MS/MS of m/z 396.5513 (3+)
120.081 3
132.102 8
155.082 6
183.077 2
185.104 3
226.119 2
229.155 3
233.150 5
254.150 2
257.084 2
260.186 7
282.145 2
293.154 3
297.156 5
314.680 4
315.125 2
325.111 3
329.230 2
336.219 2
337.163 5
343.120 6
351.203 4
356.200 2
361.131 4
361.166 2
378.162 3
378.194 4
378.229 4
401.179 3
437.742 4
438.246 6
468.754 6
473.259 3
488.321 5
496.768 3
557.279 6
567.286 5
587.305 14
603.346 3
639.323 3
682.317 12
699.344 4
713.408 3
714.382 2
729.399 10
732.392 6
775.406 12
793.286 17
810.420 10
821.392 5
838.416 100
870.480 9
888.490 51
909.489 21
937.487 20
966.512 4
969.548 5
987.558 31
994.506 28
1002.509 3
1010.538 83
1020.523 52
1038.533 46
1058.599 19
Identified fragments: y_1 +L at 132.10, y_2 +T at 233.15, y_4 +RV at 488.32, y_5 +D at 603.35, y_6 +E at 732.39, y_7 +R at 888.49, y_8 +V at 987.56, y_9 +A at 1058.60, b_5++ at 293.15, y_6-H2O at 714.38, y_7-H2O at 870.48, y_8-H2O at 969.55, b_2-H2O at 183.08, b_3-H2O at 282.15, b_4-H2O at 438.25, b_5-H2O at 567.29, b_6-H2O at 682.32, b_7-H2O at 838.42, b_8-H2O at 937.49, b_9-H2O at 1038.53, RED internal at 401.18, REDR internal at 557.28
Putative peptide: EAVREDRVTL
Assignment confidence: near certain
Formula: C49H86N16O18 | Monoisotopic mass: 1186.6306 Da | Share of listed intensity explained: 49% | Bond coverage: 8 of 9 | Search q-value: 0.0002 | From protein: Junctional sarcoplasmic reticulum protein 1 (JSRP1, Q96MG2) | Organism: Homo sapiens | Observed mass: 1186.632 Da | Order not shown by the fragments: R7-V8

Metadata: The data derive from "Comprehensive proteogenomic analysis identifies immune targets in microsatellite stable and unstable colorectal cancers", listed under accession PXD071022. Sample origin: Homo sapiens. The sample: material: primary tumor tissue (rectum); clinical group: rectum adenocarcinoma; extract: HLA class I peptides (W6/32 immunoprecipitation). No digest: the peptides were measured without adding a protease. Mass spectrometer: Orbitrap Ascend.